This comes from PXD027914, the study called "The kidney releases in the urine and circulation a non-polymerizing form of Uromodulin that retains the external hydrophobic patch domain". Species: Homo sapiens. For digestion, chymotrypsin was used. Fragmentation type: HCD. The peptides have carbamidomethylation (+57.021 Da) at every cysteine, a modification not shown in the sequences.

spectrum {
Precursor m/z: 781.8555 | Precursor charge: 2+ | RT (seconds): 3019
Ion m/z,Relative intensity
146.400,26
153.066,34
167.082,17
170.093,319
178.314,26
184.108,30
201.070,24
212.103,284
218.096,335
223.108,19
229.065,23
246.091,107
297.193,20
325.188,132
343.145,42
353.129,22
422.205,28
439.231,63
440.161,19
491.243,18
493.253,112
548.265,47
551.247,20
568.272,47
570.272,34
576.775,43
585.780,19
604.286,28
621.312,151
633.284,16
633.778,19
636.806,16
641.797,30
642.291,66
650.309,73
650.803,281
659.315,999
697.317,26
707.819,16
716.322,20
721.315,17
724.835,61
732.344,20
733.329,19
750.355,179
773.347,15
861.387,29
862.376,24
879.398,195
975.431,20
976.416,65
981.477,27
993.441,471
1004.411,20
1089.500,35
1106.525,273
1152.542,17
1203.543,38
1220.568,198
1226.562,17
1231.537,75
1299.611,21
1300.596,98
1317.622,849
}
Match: NMPNLNEEQRNGF
Match confidence: confident
PTMs: none | Formula: C64H99N21O23S | Precursor error: +1.3 ppm | Explained intensity: 85% | Bond coverage: 11 of 12 | Measured neutral mass: 1561.696 Da
Peak annotations: 223.108 is y2 | 493.253 is y4 | 621.312 is y5 | 750.355 is y6 | 879.398 is y7 | 993.441 is y8 | 1106.525 is y9 | 1220.568 is y10 | 1317.622 is y11 | 659.315 is y11²⁺ | 724.835 is y12²⁺ | 246.091 is b2 | 343.145 is b3 | 570.272 is b5 | 1226.562 is b10 | 604.286 is y5-NH3 | 732.344 is y6-H2O | 733.329 is y6-NH3 | 861.387 is y7-H2O | 862.376 is y7-NH3 | 975.431 is y8-H2O | 976.416 is y8-NH3 | 1089.500 is y9-NH3 | 1203.543 is y10-NH3 | 1299.611 is y11-H2O | 1300.596 is y11-NH3 | 650.309 is y11-H2O²⁺ | 650.803 is y11-NH3²⁺ | 716.322 is y12-NH3²⁺ | 229.065 is b2-NH3 | 440.161 is b4-NH3 | 218.096 is a2 | 773.347 is parent-NH3²⁺ | 184.108 is int. PN-CO | 212.103 is int. PN | 325.188 is int. PNL | 439.231 is int. PNLN | 568.272 is int. PNLNE | 697.317 is int. PNLNEE